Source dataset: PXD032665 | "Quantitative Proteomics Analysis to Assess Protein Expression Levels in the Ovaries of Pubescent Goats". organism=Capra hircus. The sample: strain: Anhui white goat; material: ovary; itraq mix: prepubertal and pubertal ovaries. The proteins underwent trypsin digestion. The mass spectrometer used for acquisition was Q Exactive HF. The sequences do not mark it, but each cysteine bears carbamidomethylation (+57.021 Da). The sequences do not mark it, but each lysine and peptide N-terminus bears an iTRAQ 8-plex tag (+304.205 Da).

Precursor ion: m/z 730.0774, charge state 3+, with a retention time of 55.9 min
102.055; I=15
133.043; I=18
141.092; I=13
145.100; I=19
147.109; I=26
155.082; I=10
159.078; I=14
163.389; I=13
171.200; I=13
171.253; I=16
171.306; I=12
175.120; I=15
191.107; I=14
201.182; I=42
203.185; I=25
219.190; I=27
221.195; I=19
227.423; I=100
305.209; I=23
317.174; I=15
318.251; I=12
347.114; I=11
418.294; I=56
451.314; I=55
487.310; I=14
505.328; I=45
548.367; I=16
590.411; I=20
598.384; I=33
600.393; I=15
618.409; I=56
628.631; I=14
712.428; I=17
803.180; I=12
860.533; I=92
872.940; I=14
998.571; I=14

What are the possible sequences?
LSLLELGCGTGANFK
Estimated confidence: 99%
Alternative assignments: none found

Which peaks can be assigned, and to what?
451.314 y(1), 598.384 y(2), 712.428 y(3), 418.294 b(1), 505.328 b(2), 618.409 b(3), 860.533 b(5), 487.310 b(2)-H2O, 600.393 b(3)-H2O, 590.411 a(3), 102.055 immonium E, 133.043 immonium C(cam), 305.209 intact tag

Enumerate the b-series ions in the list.
b1, b2, b3 and b5.

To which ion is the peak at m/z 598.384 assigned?
The identity of the m/z 598.384 peak is y(2): the last 2 residues (FK), charge 1+.

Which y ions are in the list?
y1, y2 and y3.

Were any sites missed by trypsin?
None were missed.